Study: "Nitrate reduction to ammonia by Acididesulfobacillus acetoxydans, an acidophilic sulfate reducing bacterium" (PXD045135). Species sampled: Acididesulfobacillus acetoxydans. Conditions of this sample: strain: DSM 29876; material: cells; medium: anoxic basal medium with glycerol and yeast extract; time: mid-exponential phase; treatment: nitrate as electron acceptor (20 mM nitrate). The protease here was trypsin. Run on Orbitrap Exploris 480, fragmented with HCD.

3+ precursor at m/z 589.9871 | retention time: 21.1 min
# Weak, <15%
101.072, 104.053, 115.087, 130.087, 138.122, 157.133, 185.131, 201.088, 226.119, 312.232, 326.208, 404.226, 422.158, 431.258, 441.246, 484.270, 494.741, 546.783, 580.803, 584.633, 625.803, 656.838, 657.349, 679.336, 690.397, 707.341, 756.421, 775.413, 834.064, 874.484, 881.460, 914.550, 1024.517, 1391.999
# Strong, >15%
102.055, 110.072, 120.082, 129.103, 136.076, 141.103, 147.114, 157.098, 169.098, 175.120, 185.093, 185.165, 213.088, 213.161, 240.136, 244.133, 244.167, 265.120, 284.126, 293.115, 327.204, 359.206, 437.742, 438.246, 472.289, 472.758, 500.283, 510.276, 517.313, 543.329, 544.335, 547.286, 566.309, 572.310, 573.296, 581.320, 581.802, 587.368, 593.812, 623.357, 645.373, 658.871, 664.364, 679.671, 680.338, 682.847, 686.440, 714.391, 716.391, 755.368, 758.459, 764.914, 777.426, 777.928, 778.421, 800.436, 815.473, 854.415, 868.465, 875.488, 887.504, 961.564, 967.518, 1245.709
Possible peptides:
#1 APAPDAPSFVEVGQRVK (confident)
Mods: none | Elemental formula: C79H126N22O24 | Error: +4.5 ppm | Backbone bonds with an ion: 11 of 16 | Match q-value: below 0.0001 | Organism: Acididesulfobacillus acetoxydans
Fragment annotation:
y14++: 764.914
b2: 169.098
a2: 141.103
y14+++: 510.276
y11++: 623.357
y7: 815.473
y12++: 658.871
y1-H2O: 129.103
y5: 587.368
b3: 240.136
y11: 1245.709
y15++: 800.436
y6: 686.440
y13++: 716.391
b9: 854.415
Imm-F: 120.082
internal APD: 284.126
Imm-E: 102.055
y1: 147.114
y10-NH3++: 566.309
y8: 914.550
b8: 707.341
y1-NH3: 130.087
Imm-Q: 101.072
Looks chimeric with: ESSPSFALPSR (2+), giving y1 175.120, y3 359.206, y4 472.289, y5 543.329, y6 690.397, y8 874.484